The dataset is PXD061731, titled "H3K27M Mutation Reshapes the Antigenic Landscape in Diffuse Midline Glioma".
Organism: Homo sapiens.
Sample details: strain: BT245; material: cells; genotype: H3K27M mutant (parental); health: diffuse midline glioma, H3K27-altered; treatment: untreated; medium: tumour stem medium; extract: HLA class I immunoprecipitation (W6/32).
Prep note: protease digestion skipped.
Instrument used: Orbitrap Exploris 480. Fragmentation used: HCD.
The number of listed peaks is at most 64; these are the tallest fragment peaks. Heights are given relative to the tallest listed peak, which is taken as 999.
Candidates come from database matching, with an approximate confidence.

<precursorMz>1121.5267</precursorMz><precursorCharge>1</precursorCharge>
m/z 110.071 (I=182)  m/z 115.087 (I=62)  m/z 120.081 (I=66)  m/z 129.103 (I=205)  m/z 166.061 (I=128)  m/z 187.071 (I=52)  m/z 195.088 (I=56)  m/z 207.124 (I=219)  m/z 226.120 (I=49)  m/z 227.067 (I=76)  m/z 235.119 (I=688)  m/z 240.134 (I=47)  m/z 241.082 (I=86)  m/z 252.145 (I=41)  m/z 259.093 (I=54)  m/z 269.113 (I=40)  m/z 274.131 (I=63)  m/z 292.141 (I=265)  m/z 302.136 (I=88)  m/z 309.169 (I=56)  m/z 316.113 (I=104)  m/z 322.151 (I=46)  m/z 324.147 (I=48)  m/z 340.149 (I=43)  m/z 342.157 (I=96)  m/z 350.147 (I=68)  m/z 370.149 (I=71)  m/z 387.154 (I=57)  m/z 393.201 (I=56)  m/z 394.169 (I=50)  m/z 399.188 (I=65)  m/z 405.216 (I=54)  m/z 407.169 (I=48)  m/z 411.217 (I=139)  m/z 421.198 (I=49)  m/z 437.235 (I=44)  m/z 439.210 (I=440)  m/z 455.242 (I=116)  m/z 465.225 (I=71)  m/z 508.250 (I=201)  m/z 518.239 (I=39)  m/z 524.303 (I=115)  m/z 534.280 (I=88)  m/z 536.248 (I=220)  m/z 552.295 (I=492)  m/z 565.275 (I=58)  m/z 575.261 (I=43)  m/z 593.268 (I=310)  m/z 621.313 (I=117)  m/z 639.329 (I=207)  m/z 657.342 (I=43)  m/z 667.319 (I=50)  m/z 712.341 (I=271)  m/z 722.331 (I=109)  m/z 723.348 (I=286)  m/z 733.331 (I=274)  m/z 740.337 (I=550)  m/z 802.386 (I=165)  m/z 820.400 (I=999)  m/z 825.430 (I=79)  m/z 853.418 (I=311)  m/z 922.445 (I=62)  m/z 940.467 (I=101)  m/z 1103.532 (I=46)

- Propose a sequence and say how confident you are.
  SVDPHGFISY
Estimated probability: 0.99

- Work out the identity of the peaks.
  y2 +SY at 269.11; y6 at 723.35; y7 +P at 820.40; b3 +SVD at 302.14; b4 +P at 399.19; b5 +H at 536.25; b6 +G at 593.27; b7 +F at 740.34; b8 +I at 853.42; y7-H2O at 802.39; b5-H2O at 518.24; b6-H2O at 575.26; b7-H2O at 722.33; b9-H2O at 922.45; a5 at 508.25; a6 at 565.28; a7 at 712.34; a8 at 825.43; int(PHG) at 292.14; int(HGF) at 342.16; int(DPH) at 350.15; int(GFIS) at 405.22; int(DPHG) at 407.17; int(PHGF) at 439.21; int(HGFI) at 455.24; int(PHGFI) at 552.30; int(PHGFIS) at 639.33; immonium H at 110.07; immonium F at 120.08

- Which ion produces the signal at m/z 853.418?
  m/z 853.418 is assigned as b8, that is, the first 8 residues (SVDPHGFI), charge 1+.

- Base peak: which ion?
  You are looking at y7 at m/z 820.400, which corresponds to the last 7 residues (PHGFISY), charge 1+.